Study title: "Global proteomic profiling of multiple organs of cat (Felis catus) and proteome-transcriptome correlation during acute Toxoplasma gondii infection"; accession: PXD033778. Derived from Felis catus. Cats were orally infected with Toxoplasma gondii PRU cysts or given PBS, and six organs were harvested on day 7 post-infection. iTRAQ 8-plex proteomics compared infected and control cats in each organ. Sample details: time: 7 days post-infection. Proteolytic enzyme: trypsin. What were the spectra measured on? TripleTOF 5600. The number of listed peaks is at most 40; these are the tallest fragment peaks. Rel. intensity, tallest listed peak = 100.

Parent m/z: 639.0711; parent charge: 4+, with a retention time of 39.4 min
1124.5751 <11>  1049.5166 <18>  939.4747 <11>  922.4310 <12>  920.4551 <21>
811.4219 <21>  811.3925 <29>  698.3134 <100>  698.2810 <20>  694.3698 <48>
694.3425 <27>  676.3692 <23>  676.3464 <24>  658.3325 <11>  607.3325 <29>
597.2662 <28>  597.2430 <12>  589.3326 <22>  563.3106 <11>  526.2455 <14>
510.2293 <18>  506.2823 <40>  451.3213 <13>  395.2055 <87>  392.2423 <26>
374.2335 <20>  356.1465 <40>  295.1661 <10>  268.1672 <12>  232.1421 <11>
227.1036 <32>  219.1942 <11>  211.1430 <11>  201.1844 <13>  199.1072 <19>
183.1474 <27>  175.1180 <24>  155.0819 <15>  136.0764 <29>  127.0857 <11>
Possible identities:
1. (itraq8)-SNTSPEELGPLANQLTSDYGR, probability 99%
PTMs: an iTRAQ 8-plex tag on the N-terminus | Calculated monoisotopic mass: 2552.2661 Da | Error: -4.2 ppm | Share of listed intensity explained: 77% | Bond coverage: 13 of 20 | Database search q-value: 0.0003 | Source protein: Talin 1 (TLN1, A0ABI7X3Y4) | Position in protein: 1892-1912 | Neutral mass: 2552.255 Da
Assignments:
1124.5751 <11> [?]  1049.5166 <18> [b7]  939.4747 <11> [?]  922.4310 <12> [y8-NH3]  920.4551 <21> [b6]
811.4219 <21> [?]  811.3925 <29> [y7]  698.3134 <100> [y6]  698.2810 <20> [?]  694.3698 <48> [b4]
694.3425 <27> [?]  676.3692 <23> [?]  676.3464 <24> [b4-H2O]  658.3325 <11> [?]  607.3325 <29> [b3]
597.2662 <28> [y5]  597.2430 <12> [?]  589.3326 <22> [b3-H2O]  563.3106 <11> [?]  526.2455 <14> [internal PEELG]
510.2293 <18> [y4]  506.2823 <40> [b2]  451.3213 <13> [?]  395.2055 <87> [y3]  392.2423 <26> [b1]
374.2335 <20> [?]  356.1465 <40> [internal PEE]  295.1661 <10> [?]  268.1672 <12> [internal LGP]  232.1421 <11> [y2]
227.1036 <32> [internal PE]  219.1942 <11> [?]  211.1430 <11> [internal PL]  201.1844 <13> [?]  199.1072 <19> [internal PE-CO]
183.1474 <27> [internal PL-CO]  175.1180 <24> [y1]  155.0819 <15> [internal GP]  136.0764 <29> [imm. Y]  127.0857 <11> [internal GP-CO]